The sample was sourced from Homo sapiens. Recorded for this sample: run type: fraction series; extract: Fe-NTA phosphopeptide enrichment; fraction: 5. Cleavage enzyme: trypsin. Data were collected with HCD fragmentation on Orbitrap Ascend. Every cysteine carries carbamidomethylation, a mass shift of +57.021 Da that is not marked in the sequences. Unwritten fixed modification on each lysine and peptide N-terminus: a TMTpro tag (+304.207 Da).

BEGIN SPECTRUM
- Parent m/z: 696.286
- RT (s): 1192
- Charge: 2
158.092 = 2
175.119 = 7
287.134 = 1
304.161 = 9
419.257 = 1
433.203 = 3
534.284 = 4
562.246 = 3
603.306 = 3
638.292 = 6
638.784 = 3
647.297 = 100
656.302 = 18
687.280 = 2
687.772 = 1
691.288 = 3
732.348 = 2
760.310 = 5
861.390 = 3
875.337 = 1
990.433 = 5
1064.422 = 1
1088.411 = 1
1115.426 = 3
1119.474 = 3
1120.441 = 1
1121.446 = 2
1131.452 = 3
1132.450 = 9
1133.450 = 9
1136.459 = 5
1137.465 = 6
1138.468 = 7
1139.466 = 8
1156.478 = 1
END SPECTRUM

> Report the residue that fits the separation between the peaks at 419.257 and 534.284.
A residue mass of 115.027, that of aspartate (D), matches the observed gap of 115.027.

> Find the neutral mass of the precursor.
1390.557 Da, obtained as 2 × (m/z − 1.00728).

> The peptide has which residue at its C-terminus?
Arginine (R).

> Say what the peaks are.
y1 = 175.12, y2 = 304.16, y3 = 433.20, y4 = 562.25, y5 = 691.29, b1 = 419.26, b2 = 534.28, b6 = 1088.41, y1-NH3 = 158.09, y2-NH3 = 287.13, y6-H3PO4 = 760.31, y7-H3PO4 = 875.34, b3-H3PO4 = 603.31, b4-H3PO4 = 732.35, b5-H3PO4 = 861.39, b6-H3PO4 = 990.43, b7-H3PO4 = 1119.47, p-H3PO4++ = 647.30, p-H2O++ = 687.28, p-NH3++ = 687.77

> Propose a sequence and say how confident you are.
NDS(+79.97)EEEER, probability 0.99

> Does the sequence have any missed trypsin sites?
None present.